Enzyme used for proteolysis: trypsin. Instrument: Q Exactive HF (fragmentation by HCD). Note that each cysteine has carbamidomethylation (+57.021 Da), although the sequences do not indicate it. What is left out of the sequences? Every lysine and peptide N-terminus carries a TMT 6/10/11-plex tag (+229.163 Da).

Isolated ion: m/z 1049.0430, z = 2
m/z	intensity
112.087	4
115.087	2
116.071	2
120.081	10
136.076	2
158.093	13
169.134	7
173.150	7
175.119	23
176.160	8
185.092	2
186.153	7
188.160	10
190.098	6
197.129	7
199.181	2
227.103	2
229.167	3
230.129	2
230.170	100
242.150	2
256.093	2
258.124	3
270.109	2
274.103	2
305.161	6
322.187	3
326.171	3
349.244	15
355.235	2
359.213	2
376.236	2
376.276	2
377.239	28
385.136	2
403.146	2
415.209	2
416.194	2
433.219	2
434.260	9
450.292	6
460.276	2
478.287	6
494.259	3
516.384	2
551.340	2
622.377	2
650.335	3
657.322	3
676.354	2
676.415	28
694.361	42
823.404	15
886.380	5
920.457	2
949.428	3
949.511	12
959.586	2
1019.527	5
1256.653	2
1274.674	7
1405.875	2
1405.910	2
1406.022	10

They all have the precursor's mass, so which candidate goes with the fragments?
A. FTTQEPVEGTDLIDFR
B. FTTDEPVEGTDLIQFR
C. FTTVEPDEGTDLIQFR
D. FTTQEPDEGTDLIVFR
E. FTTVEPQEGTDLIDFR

B

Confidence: 99%
Peak annotations:
cleaved tag: 230.17
b4: 694.36
b1: 377.24
y5: 676.42
y1: 175.12
a1: 349.24
b5: 823.40
y1-NH3: 158.09
y8: 949.51
immonium F: 120.08
PV internal: 197.13
y11: 1274.67
PV-CO internal: 169.13
y2-NH3: 305.16
b2: 478.29
a2: 450.29
b7: 1019.53
immonium R-NH3: 112.09
y2: 322.19
EPV internal: 326.17
b6: 920.46
y3-NH3: 433.22
IQ internal: 242.15
a3: 551.34
b2-H2O: 460.28
GTD-H2O internal: 256.09
EP internal: 227.10
LIQ internal: 355.24
GTD internal: 274.10
b4-H2O: 676.35
EGTD internal: 403.15